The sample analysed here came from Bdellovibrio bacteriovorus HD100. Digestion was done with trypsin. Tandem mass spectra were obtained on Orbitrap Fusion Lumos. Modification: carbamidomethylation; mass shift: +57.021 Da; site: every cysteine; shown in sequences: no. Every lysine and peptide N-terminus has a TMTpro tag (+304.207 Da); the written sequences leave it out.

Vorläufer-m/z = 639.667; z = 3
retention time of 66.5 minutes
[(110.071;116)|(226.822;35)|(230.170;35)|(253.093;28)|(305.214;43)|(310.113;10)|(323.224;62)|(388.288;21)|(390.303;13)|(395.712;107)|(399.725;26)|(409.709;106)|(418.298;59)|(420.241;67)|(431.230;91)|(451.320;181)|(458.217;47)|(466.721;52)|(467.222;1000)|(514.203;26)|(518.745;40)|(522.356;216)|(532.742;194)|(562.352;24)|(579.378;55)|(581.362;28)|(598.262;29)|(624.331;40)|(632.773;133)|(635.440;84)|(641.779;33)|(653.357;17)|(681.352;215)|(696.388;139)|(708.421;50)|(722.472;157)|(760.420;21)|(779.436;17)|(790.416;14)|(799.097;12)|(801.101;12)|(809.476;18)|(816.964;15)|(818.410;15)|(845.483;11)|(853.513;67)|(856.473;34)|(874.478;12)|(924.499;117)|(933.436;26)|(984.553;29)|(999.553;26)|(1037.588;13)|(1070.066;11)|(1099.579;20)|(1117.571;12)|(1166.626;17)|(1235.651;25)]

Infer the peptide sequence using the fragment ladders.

At charge 3+, a precursor m/z of 639.667 gives a neutral mass of 1915.979 Da.

y series from the C-terminal end, starting value H2O + H+ (19.018):
y1 451.320: +432.302 = K(+304.21)
y2 522.356: +71.036 = A
y3 635.440: +113.084 = L/I
y4 722.472: +87.032 = S
y5 853.513: +131.041 = M
y6 984.553: +131.040 = M
y7 1099.579: +115.026 = D
End of the y ladder to MH+: 817.41 = a gap (residues unknown)

We read the b series from the N-terminus, starting from a proton (1.007):
b1 420.241: +419.234 = D with the terminal +304.21
b3 624.331: +204.090 = tentatively F + G, order unknown
b4 681.352: +57.021 = G
b5 818.410: +137.058 = H
b6 933.436: +115.026 = D

What the steps support is D[gap 204.090]GHDMMSLAK; they leave the rest open. L is written for L/I.

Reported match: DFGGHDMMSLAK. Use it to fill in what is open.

204.090 = FG (calculated 204.090)
Peptide mass: 1915.978 Da (calculated).

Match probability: 99%
Fragment assignments: b6++ at 467.222 | y2 at 522.356 | b4 at 681.352 | b7++ at 532.742 | y1 at 451.320 | y4 at 722.472 | b9-H2O++ at 632.773 | imm(H) at 110.071 | b5++ at 409.709 | y3 at 635.440 | y5 at 853.513 | b1 at 420.241 | b6-H2O++ at 458.217 | cleaved tag at 305.214 | b3 at 624.331 | b9++ at 641.779 | b8++ at 598.262 | y6 at 984.553 | internal-HD at 253.093 | b6 at 933.436 | y7 at 1099.579 | a4 at 653.357 | b5 at 818.410 | a5 at 790.416 | internal-GHD at 310.113